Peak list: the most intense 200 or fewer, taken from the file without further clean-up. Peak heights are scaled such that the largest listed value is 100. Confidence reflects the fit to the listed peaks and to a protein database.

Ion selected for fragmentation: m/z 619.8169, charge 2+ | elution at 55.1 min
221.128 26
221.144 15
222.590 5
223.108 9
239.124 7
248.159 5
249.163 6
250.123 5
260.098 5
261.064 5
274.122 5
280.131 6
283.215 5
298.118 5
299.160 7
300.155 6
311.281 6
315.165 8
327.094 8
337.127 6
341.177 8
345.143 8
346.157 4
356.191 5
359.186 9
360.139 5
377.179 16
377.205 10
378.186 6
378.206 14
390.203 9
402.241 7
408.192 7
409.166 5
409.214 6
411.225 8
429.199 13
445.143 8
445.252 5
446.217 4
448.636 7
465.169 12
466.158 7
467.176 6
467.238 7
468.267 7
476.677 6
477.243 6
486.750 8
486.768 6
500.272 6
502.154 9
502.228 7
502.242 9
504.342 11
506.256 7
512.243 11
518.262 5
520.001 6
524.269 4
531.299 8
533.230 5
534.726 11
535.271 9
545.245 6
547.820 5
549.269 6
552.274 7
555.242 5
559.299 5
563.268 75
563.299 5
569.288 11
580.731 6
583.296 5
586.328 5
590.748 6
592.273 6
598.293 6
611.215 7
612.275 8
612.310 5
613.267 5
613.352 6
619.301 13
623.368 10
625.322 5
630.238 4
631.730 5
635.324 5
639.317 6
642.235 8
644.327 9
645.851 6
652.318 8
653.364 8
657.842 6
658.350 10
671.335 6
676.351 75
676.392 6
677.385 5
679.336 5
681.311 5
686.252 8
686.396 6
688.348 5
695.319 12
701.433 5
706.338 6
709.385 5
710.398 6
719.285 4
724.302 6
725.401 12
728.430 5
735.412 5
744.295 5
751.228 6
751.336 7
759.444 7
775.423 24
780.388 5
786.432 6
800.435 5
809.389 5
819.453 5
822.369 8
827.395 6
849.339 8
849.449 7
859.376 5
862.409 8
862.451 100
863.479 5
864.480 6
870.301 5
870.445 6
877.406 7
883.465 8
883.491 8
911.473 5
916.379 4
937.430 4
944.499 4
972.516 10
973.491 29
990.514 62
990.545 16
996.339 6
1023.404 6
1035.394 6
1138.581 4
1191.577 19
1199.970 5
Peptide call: TFQSVIGEETK
Match confidence: confident, 99%
Modifications: none | Calculated monoisotopic mass: 1237.6190 Da | Precursor error: +0.2 ppm | Matched intensity: 36% | Bond coverage: 9 of 10 | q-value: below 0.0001 | Protein: Tryptophan synthase (trp2, O13831) | Taxon: Schizosaccharomyces pombe | Order not fixed by the main ion series: T10-K11
Assigned peaks: [(221.13, "a2"), (248.16, "y2"), (300.16, "int(IGE)"), (315.17, "int(QSV)"), (359.19, "y3-H2O"), (360.14, "int(EET)"), (377.18, "b3"), (377.21, "y3"), (429.20, "int(IGEE)"), (486.75, "y9-H2O(2+)"), (506.26, "y4"), (563.27, "y5"), (569.29, "y10(2+)"), (658.35, "b6-H2O"), (676.35, "y6"), (775.42, "y7"), (862.45, "y8"), (972.52, "y9-H2O"), (973.49, "y9-NH3"), (990.51, "y9")]

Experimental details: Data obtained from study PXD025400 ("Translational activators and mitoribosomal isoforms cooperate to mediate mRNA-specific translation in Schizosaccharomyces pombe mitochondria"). The origin of the sample is Schizosaccharomyces pombe 927. Recorded for this sample: material: mitochondria; extract: anti-cMyc immunoprecipitate. Proteins were cut into peptides with trypsin. Acquired on timsTOF Pro.